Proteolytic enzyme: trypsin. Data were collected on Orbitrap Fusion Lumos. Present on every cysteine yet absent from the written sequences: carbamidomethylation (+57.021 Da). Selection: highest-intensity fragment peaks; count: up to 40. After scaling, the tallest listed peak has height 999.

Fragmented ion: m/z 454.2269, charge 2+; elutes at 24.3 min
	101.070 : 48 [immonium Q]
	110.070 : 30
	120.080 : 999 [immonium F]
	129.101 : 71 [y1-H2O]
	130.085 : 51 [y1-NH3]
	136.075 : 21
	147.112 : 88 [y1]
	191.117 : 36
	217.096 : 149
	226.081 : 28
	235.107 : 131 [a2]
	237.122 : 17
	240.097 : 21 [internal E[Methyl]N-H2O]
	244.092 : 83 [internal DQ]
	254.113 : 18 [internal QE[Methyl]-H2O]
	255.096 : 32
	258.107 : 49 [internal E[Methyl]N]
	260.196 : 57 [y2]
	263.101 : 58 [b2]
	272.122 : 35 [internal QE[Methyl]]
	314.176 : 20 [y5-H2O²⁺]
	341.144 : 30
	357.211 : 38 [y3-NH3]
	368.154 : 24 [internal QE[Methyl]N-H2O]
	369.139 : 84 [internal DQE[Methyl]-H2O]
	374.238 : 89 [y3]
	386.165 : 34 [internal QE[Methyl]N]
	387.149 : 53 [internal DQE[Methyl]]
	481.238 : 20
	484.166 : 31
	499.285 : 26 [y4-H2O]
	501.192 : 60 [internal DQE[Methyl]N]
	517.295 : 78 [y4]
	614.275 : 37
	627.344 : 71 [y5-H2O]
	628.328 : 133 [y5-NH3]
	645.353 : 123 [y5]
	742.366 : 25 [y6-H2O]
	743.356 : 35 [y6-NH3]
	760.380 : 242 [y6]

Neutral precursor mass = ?
906.439 Da, from (m/z − 1.00728) × 2.

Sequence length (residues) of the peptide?
Peptide length = 7 residues.

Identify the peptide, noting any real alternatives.
FDQE[Methyl]NIK
Est. probability: 0.90